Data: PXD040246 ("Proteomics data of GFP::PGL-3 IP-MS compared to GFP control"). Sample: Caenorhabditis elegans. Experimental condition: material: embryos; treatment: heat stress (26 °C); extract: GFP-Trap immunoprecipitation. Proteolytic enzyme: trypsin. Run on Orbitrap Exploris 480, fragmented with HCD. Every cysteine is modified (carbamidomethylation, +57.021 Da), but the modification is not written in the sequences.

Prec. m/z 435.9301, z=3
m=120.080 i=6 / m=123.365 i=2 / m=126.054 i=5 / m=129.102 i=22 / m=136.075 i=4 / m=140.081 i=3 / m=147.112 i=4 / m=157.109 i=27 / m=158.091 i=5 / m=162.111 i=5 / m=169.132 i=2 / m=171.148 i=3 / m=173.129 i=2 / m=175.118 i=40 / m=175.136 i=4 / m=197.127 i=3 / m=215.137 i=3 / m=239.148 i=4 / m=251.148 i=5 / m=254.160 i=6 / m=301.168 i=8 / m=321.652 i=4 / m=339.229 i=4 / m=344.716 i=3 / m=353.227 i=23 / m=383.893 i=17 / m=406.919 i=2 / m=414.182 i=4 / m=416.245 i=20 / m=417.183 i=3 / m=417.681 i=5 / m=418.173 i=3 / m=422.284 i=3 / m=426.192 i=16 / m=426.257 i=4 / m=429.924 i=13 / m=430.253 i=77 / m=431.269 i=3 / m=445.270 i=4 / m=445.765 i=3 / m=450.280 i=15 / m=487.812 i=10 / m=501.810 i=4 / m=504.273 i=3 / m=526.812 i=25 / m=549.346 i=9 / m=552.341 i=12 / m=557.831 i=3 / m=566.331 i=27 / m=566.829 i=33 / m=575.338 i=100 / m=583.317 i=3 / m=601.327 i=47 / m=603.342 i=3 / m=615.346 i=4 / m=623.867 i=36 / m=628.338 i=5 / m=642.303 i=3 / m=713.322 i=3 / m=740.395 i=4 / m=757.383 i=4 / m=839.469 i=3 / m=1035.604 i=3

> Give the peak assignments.
575.338: y10++; 430.253: parent-NH3+++; 601.327: y5+; 175.118: y1+; 566.829: y10-NH3++; 157.109: y1-H2O+; 566.331: b10++; 526.812: y9++; 353.227: b6++; 383.893: y10+++; 450.280: b4+; 429.924: parent-H2O+++; 549.346: b5+; 301.168: y5++; 254.160: b2+; 158.091: y1-NH3+; 445.270: b8++; 501.810: b9++; 740.395: y6-NH3+; 839.469: y7-NH3+; 583.317: y5-H2O+; 344.716: b6-NH3++; 504.273: y4+; 422.284: a4+; 197.127: internal PV; 169.132: internal PV-CO

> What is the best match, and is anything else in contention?
RPPVVRPSIER
Match confidence: 0.99